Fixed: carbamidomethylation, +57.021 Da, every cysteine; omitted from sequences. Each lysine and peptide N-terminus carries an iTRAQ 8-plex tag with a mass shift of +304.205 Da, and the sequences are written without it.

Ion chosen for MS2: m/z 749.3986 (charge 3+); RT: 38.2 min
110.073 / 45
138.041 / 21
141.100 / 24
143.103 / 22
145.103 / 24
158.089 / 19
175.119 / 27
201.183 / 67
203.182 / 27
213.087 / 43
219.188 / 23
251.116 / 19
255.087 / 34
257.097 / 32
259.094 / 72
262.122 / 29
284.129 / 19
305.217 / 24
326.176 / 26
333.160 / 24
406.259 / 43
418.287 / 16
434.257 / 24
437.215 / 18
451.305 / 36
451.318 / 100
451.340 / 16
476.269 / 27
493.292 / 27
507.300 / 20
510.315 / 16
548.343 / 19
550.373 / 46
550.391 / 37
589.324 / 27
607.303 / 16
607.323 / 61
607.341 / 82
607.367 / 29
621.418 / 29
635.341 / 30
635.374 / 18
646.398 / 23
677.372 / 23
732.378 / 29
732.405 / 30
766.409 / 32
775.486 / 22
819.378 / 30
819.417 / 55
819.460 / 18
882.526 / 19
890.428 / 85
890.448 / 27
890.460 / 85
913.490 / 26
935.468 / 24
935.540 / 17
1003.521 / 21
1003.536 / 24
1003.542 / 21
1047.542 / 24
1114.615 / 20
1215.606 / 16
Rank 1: TSNPDALETMFNAVK, 99%
Chemical formula: C84[13C]14H160N24[15N]2O31S | Mass error: -6.0 ppm | Bonds covered: 12 of 14 | Order not shown by the fragments: P4-D5, F11-N12
Fragment matches:
110.073 / 45 "?"
138.041 / 21 "?"
141.100 / 24 "?"
143.103 / 22 "?"
145.103 / 24 "?"
158.089 / 19 "?"
175.119 / 27 "?"
201.183 / 67 "?"
203.182 / 27 "?"
213.087 / 43 "?"
219.188 / 23 "?"
251.116 / 19 "?"
255.087 / 34 "?"
257.097 / 32 "?"
259.094 / 72 "?"
262.122 / 29 "?"
284.129 / 19 "?"
305.217 / 24 "?"
326.176 / 26 "?"
333.160 / 24 "?"
406.259 / 43 "b1"
418.287 / 16 "?"
434.257 / 24 "?"
437.215 / 18 "?"
451.305 / 36 "?"
451.318 / 100 "y1"
451.340 / 16 "?"
476.269 / 27 "?"
493.292 / 27 "b2"
507.300 / 20 "y6^2+"
510.315 / 16 "?"
548.343 / 19 "?"
550.373 / 46 "?"
550.391 / 37 "y2"
589.324 / 27 "b3-H2O"
607.303 / 16 "?"
607.323 / 61 "?"
607.341 / 82 "b3"
607.367 / 29 "?"
621.418 / 29 "y3"
635.341 / 30 "?"
635.374 / 18 "?"
646.398 / 23 "?"
677.372 / 23 "?"
732.378 / 29 "?"
732.405 / 30 "?"
766.409 / 32 "?"
775.486 / 22 "?"
819.378 / 30 "?"
819.417 / 55 "b5"
819.460 / 18 "?"
882.526 / 19 "y5"
890.428 / 85 "?"
890.448 / 27 "b6"
890.460 / 85 "?"
913.490 / 26 "?"
935.468 / 24 "?"
935.540 / 17 "?"
1003.521 / 21 "?"
1003.536 / 24 "b7"
1003.542 / 21 "?"
1047.542 / 24 "?"
1114.615 / 20 "y7"
1215.606 / 16 "b9-H2O"

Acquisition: The sample material stems from Arachis hypogaea. Sample conditions: run type: fraction series; material: shell; extract: high-pH reversed-phase peptide fraction; itraq channels: mixed treatment conditions. For digestion, trypsin was used. Acquisition was done on TripleTOF 5600.